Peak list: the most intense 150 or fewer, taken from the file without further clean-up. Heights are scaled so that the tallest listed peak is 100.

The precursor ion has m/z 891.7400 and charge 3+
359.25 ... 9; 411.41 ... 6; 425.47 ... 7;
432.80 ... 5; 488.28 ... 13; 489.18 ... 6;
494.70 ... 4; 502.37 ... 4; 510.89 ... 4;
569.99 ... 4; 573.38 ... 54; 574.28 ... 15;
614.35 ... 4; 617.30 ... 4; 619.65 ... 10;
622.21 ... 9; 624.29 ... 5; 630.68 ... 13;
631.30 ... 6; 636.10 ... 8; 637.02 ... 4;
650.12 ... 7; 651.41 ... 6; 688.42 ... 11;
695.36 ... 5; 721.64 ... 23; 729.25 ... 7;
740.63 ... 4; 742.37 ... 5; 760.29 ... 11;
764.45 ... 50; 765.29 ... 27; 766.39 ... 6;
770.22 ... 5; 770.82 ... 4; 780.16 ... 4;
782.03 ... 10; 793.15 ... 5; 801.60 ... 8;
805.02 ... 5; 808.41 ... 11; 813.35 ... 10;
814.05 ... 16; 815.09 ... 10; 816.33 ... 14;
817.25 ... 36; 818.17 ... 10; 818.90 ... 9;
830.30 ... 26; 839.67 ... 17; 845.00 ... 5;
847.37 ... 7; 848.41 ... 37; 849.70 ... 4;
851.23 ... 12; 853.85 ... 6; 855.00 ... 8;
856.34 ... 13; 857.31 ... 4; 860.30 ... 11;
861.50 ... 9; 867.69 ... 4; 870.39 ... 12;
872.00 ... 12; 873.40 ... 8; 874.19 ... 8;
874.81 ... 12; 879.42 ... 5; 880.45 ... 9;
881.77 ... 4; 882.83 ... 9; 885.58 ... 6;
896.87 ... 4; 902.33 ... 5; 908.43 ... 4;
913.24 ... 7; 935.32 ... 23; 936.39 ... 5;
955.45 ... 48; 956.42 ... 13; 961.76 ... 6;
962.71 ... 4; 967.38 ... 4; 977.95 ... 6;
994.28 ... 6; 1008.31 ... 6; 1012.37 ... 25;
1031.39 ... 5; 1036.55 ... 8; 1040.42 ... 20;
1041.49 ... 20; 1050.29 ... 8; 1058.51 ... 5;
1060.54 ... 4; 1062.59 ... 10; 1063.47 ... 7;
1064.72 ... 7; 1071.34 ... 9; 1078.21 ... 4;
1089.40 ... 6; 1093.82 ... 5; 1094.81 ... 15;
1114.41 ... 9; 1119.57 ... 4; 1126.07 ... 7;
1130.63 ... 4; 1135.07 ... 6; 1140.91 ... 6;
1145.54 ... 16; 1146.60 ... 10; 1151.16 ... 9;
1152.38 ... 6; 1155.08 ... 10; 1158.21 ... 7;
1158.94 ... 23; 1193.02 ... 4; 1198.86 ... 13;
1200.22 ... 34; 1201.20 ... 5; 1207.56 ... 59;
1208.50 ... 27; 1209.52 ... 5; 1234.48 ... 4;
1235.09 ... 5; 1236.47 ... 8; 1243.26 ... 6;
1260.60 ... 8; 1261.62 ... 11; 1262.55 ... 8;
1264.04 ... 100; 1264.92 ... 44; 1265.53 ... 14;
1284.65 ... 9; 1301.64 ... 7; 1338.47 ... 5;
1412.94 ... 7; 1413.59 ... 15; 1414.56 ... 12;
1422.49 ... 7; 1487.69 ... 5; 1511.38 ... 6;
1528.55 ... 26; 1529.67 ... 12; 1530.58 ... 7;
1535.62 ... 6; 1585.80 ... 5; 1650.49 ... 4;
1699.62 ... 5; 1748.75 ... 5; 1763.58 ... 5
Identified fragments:
359.25,y3+ +VIK
488.28,y4+ +E
617.30,y5+ +E
688.42,y6+ +A
848.41,y7+ +C(cam)
935.32,y8+ +S
1145.54,y10+ +PL
573.38,y10++
1260.60,y11+ +D
630.68,y11++
695.36,y12++ +E
760.29,y13++ +E
817.25,y14++ +N(deam)
955.45,y16++ +EF
1158.94,y19++ +MYI
764.45,b7+
1040.42,b9+ +EF
1284.65,b11+ +N(deam)E
1413.59,b12+ +E
1528.55,b13+ +D
813.35,b14++ +P
1207.56,b21++
1264.04,b22++ +I
808.41,y14-H2O++
1012.37,y17++ or a9+
765.29,b7+ isotope
936.39,y8+ isotope
1146.60,y10+ isotope
1414.56,b12+ isotope
1529.67,b13+ isotope
Top hit: IAGDMYIEFN(deam)EEDPLSC(cam)AEEVIK
Est. probability: 90%
Modifications: deamidation on N10 and carbamidomethylation on C17; Elemental formula: C116H177N25O43S2; Calculated monoisotopic mass: 2672.1874 Da; Matched intensity: 42%

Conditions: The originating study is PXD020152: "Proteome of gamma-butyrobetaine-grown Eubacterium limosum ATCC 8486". The material is from Eubacterium limosum. Sample conditions: strain: ATCC 8486; genome: CP019962.1; material: cells; treatment: gamma-butyrobetaine as growth substrate; dose: 50 mM; medium: defined anaerobic low salt medium. The enzyme used for digestion was trypsin. MS instrument: Orbitrap Fusion. MS2 resolution: low (0.5 m/z tolerance).